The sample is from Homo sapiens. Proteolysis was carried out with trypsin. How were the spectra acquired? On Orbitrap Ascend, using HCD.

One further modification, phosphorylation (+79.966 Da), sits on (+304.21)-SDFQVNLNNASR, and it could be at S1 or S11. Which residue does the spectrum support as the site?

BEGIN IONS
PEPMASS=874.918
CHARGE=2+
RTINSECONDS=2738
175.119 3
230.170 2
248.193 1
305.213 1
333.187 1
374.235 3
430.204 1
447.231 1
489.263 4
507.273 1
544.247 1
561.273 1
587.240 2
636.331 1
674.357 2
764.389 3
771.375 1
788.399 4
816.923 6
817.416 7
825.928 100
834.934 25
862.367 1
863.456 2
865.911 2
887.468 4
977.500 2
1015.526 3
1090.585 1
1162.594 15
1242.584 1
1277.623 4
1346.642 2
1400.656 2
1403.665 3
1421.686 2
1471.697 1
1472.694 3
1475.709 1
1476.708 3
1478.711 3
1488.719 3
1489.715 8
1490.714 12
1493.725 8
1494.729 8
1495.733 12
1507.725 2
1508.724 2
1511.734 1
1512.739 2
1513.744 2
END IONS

Modification at S1 explains y7 at 788.399, y10 at 1162.594 and y11 at 1277.623; modification at S11 does not. The peptide is (+304.21)-S(+79.97)DFQVNLNNASR, with the modification on S1.

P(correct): 0.99
What each peak is: {"y1": 175.119, "y3": 333.187, "y4": 447.231, "y5": 561.273, "y6": 674.357, "y7": 788.399, "y8": 887.468, "y9": 1015.526, "y10": 1162.594, "y11": 1277.623, "b2": 587.240, "b4": 862.367, "y4-NH3": 430.204, "y5-NH3": 544.247, "y7-NH3": 771.375, "b2-H3PO4": 489.263, "b3-H3PO4": 636.331, "b4-H3PO4": 764.389, "b5-H3PO4": 863.456, "b6-H3PO4": 977.500, "b7-H3PO4": 1090.585, "precursor-H3PO4++": 825.928, "precursor-H2O++": 865.911, "cleaved tag": 305.213}